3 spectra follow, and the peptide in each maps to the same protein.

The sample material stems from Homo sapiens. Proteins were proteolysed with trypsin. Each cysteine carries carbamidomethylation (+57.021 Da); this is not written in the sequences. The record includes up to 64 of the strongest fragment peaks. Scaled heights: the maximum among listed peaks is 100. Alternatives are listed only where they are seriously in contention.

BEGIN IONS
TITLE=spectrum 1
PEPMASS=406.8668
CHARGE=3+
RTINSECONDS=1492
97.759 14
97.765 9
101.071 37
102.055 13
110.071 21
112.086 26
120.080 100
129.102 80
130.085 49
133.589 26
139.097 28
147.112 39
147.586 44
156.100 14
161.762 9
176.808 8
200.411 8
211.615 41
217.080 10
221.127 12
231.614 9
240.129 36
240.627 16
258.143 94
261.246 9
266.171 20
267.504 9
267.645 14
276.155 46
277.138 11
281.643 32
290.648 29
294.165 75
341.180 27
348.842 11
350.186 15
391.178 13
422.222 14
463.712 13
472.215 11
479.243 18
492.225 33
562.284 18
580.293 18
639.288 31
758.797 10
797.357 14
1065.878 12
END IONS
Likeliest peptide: RHQGTFTDEK (confidence 99%)
Peak labels:
| m/z | ion |
|---|---|
| 120.08 | immonium F |
| 258.14 | y2-18 |
| 129.10 | y1-18 |
| 294.17 | b2 |
| 130.09 | y1-17 |
| 276.16 | y2 |
| 147.59 | b2^2 |
| 211.62 | b3^2 |
| 147.11 | y1 |
| 101.07 | immonium Q |
| 492.23 | y4 |
| 281.64 | b5-18^2 |
| 639.29 | y5 |
| 290.65 | b5^2 |
| 112.09 | immonium R-17 |
| 110.07 | immonium H |
| 266.17 | a2 |
| 580.29 | b5 |
| 479.24 | b4 |
| 562.28 | b5-18 |
| 797.36 | y7 |
| 422.22 | b3 |
| 102.06 | immonium E |
| 391.18 | y3 |
| 463.71 | b8-17^2 |
| 277.14 | b2-17 |
| 472.22 | b8^2 |
| 217.08 | TD internal |
| 231.61 | b4-17^2 |

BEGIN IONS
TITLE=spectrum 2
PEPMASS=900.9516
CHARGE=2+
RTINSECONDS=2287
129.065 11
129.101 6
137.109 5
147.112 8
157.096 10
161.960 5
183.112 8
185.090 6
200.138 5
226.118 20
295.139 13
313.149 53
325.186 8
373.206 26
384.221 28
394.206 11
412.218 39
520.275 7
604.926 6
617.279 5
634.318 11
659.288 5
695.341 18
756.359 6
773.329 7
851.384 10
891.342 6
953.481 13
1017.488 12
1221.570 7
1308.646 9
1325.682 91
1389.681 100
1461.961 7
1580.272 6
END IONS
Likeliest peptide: SPQVPAAQQM[Oxidation]LNFPEK (confidence 99%)
Peak labels:
| m/z | ion |
|---|---|
| 1389.68 | y12 |
| 1325.68 | y12-64 |
| 313.15 | b3 |
| 412.22 | b4 |
| 384.22 | a4 |
| 373.21 | y3 |
| 226.12 | PQ internal |
| 695.34 | y12^2 |
| 295.14 | b3-18 |
| 634.32 | y5 |
| 394.21 | b4-18 |
| 157.10 | a2 |
| 147.11 | y1 |
| 325.19 | PQV internal |
| 520.28 | y4 |
| 185.09 | b2 |
| 129.10 | y1-18 |

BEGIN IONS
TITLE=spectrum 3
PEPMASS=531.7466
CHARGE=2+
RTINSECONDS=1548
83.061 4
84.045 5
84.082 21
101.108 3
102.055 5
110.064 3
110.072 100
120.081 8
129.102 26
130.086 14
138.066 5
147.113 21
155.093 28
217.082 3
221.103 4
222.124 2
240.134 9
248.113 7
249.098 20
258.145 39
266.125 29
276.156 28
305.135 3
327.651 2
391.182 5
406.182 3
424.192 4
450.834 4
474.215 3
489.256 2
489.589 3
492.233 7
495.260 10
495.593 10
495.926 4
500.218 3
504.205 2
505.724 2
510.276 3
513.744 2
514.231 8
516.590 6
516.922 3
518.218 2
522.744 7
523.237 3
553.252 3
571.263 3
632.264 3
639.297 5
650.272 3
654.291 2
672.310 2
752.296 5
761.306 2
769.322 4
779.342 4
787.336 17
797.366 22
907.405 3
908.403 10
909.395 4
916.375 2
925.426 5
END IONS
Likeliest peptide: HQGTFTDEK (confidence 99%)
Peak labels:
| m/z | ion |
|---|---|
| 110.07 | immonium H |
| 258.15 | y2-18 |
| 266.13 | b2 |
| 276.16 | y2 |
| 129.10 | y1-18 |
| 797.37 | y7 |
| 84.08 | immonium K-17 |
| 147.11 | y1 |
| 249.10 | b2-17 |
| 787.34 | b7 |
| 130.09 | y1-17 |
| 908.40 | y8-17 |
| 120.08 | immonium F |
| 522.74 | precursor-18^2 |
| 492.23 | y4 |
| 248.11 | b2-18 |
| 639.30 | y5 |
| 102.06 | immonium E |
| 84.05 | immonium E-18 |
| 391.18 | y3 |
| 925.43 | y8 |
| 424.19 | b4 |
| 769.32 | b7-18 |
| 553.25 | b5-18 |
| 523.24 | precursor-17^2 |
| 406.18 | b4-18 |
| 571.26 | b5 |
| 305.14 | b3-18 |
| 217.08 | TD internal |
| 474.22 | y4-18 |
| 101.11 | immonium K |
| 672.31 | b6 |
| 327.65 | b6-18^2 |
| 916.38 | b8 |

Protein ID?
SWI/SNF complex subunit SMARCC1 (SMARCC1, Q92922).

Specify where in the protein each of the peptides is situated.
RHQGTFTDEK (190-199), HQGTFTDEK (191-199), SPQVPAAQQMLNFPEK (573-588).

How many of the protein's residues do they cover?
26 out of 1105 residues (2%).